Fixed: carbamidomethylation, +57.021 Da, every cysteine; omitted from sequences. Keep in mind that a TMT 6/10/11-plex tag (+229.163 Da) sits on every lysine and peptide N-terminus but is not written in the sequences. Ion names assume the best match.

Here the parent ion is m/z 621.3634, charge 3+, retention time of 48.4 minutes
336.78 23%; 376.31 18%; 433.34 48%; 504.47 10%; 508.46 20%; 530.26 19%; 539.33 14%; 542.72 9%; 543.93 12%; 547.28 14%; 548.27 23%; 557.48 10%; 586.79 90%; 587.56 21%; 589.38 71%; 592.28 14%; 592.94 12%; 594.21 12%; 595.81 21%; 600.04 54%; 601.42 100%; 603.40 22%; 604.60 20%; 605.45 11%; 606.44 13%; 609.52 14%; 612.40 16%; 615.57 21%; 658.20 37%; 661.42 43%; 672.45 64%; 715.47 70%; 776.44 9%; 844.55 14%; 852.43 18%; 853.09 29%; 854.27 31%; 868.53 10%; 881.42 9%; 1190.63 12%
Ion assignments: 376.31 -> y_1 +K; 433.34 -> y_2 +G; 548.27 -> y_3 +N(+0.98); 661.42 -> y_4 +L; 776.44 -> y_5 +D; 508.46 -> b_4++; 543.93 -> b_5++ +A; 601.42 -> b_6++ +D; 658.20 -> b_7++ +L; 715.47 -> b_8++ +N(+0.98); 530.26 -> y_3-H2O; 615.57 -> precursor-H2O+++
Matches: {"KWQNADLN(+0.98)GK": "probable"}
Modified residues: deamidation on N8; Calculated mass: 1861.0666 Da; Precursor mass error: +0.9 ppm; Matched intensity: 39%; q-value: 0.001; Protein's organism: Homo sapiens

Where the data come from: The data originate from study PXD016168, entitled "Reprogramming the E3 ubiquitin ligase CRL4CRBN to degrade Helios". Sample origin: Homo sapiens. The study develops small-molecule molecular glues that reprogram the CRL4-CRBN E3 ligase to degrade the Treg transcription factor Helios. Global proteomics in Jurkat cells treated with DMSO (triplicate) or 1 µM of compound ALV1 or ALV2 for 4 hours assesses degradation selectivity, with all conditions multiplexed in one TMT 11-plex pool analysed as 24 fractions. Sample details: run type: fraction series; strain: Jurkat; material: cells; health: T-cell acute lymphoblastic leukemia cell line; time: 4 hours; tmt channels: vehicle (DMSO) x3, ALV1 1 µM, ALV2 1 µM; fraction: 9. For digestion, trypsin was used. Note that the data were acquired on Orbitrap Fusion Lumos with CID fragmentation. Fragment tolerance: 0.5 m/z.